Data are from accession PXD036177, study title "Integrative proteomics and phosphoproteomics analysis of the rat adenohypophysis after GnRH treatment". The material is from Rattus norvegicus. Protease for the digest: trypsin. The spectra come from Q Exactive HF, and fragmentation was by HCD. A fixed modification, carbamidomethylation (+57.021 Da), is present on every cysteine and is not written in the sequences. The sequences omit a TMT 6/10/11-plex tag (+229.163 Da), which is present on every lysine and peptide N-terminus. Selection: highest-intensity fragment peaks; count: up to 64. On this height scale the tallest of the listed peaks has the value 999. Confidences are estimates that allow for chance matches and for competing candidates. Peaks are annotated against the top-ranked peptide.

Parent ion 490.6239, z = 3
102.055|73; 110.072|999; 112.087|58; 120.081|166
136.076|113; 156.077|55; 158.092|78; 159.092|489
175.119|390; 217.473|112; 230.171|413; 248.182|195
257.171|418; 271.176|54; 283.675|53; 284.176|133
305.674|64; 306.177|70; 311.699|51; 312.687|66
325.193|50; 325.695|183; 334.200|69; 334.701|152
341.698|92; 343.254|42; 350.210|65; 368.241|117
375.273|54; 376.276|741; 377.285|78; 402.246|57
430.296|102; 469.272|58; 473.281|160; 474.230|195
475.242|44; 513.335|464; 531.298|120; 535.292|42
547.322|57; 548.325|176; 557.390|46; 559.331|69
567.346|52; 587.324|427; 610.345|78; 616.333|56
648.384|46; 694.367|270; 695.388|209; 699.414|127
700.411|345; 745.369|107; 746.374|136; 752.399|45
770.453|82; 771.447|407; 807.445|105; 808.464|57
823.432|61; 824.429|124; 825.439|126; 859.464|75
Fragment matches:
mz,ion
376.28,y1
513.34,y2
257.17,y2 2+
699.41,y3
350.21,y3 2+
770.45,y4
587.32,b3
700.41,b4
771.45,b5
341.70,y3-NH3 2+
559.33,a3
102.06,imm E
110.07,imm H
159.09,imm W
230.17,whole tag
Matches: {"DEIIAWHK": "98%"}
Calculated mass: 1468.8444 Da
Backbone bonds with an ion: 5 of 7
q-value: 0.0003
Observed mass: 1468.850 Da
Order not fixed by the main ion series: D1-I3
Probable co-eluting peptide: WAEELHALNR/3 at m/z 489.94, with y1 175.12, y3 402.25, y4 473.28, y5 610.35, b3 616.33, b4 745.37